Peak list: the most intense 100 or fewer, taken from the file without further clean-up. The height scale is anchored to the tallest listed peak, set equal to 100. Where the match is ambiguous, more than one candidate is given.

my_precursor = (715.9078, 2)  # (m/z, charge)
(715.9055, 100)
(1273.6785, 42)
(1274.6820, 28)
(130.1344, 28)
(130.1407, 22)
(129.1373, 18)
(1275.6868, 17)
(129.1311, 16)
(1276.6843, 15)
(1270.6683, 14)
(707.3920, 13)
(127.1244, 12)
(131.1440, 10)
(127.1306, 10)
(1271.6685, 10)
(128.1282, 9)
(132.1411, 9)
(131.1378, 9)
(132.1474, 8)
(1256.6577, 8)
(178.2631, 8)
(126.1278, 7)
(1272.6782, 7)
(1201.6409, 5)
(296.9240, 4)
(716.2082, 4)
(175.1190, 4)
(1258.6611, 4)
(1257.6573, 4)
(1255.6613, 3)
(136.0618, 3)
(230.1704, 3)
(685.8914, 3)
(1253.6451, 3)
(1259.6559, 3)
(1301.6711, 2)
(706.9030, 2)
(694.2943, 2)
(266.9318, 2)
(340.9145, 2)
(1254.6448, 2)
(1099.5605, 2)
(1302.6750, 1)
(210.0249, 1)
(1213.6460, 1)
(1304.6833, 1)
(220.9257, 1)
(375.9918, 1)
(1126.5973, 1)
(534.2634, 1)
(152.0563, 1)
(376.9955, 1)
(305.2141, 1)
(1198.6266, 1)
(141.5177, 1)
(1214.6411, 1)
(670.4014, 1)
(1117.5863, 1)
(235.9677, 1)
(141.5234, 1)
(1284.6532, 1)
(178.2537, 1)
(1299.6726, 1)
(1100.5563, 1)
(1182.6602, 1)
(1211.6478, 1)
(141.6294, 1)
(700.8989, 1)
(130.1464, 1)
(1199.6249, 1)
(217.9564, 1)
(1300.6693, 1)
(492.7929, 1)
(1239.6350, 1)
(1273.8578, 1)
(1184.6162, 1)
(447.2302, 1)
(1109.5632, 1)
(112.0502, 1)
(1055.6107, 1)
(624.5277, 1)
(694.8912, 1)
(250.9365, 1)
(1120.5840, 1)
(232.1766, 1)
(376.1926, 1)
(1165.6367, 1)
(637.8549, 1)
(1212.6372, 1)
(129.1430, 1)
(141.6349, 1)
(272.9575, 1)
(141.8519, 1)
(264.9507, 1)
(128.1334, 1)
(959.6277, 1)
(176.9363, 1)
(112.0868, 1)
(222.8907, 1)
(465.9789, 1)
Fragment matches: 175.1190 y1 +R, 376.1926 y3 +SN, 447.2302 y4 +A, 534.2634 y5 +S, 694.2943 y6 +C[+57.0215], 1055.6107 b4, 706.9030 prec-H2O 2+, 707.3920 prec-NH3 2+, 715.9055 prec 2+, 112.0868 R-NH3 immonium, 305.2141 cleaved tag, 126.1278 reporter, 127.1244 reporter, 127.1306 reporter, 128.1282 reporter, 128.1334 reporter, 129.1311 reporter, 129.1373 reporter, 129.1430 reporter, 130.1344 reporter, 130.1407 reporter, 130.1464 reporter, 131.1378 reporter, 131.1440 reporter, 132.1411 reporter, 132.1474 reporter
Rank 1: [+304.2071]-K[+304.2071]C[+57.0215]SASNR
Posterior probability: 90%
Formula: C46[13C]14H105N15[15N]4O18S; Precursor mass error: +3.8 ppm; Explained intensity: 55%; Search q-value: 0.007

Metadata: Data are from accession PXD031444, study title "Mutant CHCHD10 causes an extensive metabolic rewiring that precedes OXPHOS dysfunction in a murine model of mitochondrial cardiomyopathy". Sample source (organism): Mus musculus. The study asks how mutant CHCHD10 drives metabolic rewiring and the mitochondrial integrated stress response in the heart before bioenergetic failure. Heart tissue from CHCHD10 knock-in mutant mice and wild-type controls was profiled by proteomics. Recorded for this sample: material: heart. Digestion of the proteins employed trypsin. Spectra from Orbitrap Fusion Lumos, fragmentation method HCD.